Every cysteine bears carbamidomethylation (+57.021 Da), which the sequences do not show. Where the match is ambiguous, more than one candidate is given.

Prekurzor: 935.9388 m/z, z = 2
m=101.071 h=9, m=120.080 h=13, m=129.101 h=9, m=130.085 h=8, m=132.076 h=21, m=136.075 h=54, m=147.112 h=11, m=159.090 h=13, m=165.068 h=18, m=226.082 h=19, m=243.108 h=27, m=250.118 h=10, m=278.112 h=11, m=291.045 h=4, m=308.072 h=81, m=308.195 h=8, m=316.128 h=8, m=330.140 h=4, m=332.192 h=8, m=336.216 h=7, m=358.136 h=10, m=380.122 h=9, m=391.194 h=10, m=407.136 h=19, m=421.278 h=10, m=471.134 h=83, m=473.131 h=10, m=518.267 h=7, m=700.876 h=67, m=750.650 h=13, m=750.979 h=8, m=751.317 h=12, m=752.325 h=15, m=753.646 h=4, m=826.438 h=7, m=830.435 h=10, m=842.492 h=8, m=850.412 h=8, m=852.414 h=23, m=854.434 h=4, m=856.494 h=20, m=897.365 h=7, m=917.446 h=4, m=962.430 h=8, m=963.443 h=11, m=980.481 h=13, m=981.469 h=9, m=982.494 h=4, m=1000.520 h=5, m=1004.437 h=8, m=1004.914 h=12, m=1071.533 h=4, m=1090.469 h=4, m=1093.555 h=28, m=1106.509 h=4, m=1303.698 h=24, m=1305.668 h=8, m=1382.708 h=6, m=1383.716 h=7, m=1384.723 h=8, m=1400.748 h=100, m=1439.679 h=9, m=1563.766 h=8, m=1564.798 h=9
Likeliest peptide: M(ox)CYPPIIQSGGNYNLK
ID confidence: 0.99
Modifications: oxidation on M1
Mass error: -6.6 ppm
Bond coverage: 8 of 15
From protein: FACT complex subunit SPT16 (SUPT16H, Q9Y5B9)
Protein positions: 241-256
Species: Homo sapiens
Fragment matches: y13 1400.748 | b3 471.134 | b2 308.072 | y13++ 700.876 | imm(Y) 136.075 | y10 1093.555 | y12 1303.698 | y8 852.414 | b3-CH4SO 407.136 | y9 980.481 | int(NY) 278.112 | y9-NH3 963.443 | y1 147.112 | int(PPII) 421.278 | int(NY-CO) 250.118 | int(YNL) 391.194 | y1-H2O 129.101 | imm(Q) 101.071 | y13-NH3 isotope 1384.723 | y1-NH3 130.085 | int(PPI) 308.195 | y13-NH3 1383.716 | b9 1106.509 | int(QSGG) 330.140

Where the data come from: Organism: Homo sapiens. Experimental condition: material: cultured cells; method: SILAC triplex (light, medium, heavy), Q Exactive HCD DDA; mixed cell types: embryonic stem cells, embryonic stem cell-derived MSC, bone marrow-derived MSC; extract: chromatin-bound protein fraction; fraction: 11. Fragmentation technique: HCD.